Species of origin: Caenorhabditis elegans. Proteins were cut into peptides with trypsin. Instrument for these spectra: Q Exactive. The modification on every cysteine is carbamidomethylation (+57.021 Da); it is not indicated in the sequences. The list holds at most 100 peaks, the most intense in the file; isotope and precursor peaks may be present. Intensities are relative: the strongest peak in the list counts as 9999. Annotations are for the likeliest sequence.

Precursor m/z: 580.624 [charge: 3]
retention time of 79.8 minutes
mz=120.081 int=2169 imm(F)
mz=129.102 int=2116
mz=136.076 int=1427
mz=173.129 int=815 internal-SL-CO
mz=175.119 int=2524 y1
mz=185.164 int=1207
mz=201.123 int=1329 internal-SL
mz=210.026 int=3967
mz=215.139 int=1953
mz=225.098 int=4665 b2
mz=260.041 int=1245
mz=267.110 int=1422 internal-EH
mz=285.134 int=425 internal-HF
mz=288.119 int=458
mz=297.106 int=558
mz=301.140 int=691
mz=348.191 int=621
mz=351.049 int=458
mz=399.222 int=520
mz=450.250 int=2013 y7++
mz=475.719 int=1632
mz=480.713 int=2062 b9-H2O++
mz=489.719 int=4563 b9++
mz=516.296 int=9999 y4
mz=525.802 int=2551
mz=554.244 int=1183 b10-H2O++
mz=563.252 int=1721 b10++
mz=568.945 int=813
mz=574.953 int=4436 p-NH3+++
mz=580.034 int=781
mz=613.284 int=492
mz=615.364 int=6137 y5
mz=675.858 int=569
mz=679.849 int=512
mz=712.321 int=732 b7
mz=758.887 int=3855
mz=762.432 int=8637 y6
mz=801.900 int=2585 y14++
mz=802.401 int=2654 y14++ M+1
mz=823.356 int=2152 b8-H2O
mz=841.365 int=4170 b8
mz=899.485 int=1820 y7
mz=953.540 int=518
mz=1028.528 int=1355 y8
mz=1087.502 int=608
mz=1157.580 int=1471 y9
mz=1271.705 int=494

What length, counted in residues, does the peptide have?
Number of residues: 15.

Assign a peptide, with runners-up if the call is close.
HSSASLEEHFVPMLR
ID confidence: confident

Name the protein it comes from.
Probable serine/threonine-protein phosphatase PP2A regulatory subunit (paa-1, Q09543), residues 121 to 135.

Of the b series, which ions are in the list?
b2, b7, b8, b9 and b10.